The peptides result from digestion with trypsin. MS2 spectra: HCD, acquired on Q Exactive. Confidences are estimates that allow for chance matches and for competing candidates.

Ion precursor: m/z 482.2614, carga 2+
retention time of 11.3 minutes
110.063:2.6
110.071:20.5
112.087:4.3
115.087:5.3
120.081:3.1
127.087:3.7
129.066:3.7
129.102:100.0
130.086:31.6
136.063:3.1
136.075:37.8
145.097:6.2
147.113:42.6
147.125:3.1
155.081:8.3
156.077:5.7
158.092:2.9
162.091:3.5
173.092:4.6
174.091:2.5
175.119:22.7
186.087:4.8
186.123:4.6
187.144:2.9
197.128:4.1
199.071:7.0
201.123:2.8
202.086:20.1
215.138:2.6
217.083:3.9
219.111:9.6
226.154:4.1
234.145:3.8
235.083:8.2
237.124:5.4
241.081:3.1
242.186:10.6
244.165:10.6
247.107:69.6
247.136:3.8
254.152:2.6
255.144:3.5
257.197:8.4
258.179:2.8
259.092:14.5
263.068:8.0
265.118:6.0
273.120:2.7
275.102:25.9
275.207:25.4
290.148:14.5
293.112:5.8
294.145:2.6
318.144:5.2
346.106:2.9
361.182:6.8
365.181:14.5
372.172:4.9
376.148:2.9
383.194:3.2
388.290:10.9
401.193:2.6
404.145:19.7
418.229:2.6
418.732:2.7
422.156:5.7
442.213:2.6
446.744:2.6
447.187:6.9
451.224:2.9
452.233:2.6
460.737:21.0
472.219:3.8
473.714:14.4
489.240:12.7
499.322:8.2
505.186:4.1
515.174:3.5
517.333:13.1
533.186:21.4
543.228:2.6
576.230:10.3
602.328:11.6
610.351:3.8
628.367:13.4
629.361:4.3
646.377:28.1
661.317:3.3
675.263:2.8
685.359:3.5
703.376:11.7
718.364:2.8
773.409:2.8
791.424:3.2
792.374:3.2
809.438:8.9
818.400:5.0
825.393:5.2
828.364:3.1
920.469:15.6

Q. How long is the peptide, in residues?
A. 7 amino acid residues.

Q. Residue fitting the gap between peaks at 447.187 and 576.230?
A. The spacing of 129.043 matches glutamate (E), whose residue mass is 129.043.

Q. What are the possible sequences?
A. (ac)-M(ox)KEELKK - 98%

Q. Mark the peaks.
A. y(1)-H2O (129.102), y(1)-NH3 (130.086), y(1) (147.113), y(2)-H2O (257.197), y(2)-NH3 (258.179), y(2) (275.207), a(2) (290.148), b(2) (318.144), internal-EEL (372.172), b(3)-CH4SO (383.194), y(3) (388.290), b(3) (447.187), y(4)-H2O (499.322), y(4) (517.333), b(4) (576.230), y(5)-H2O (628.367), y(5) (646.377)

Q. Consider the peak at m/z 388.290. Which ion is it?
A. For m/z 388.290, the assignment is y(3): the last 3 residues (LKK), charge 1+.

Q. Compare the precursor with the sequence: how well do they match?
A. Referenced to the computed m/z of 482.2626, the error is -2.5 ppm.

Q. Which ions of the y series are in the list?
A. y1, y2, y3, y4 and y5.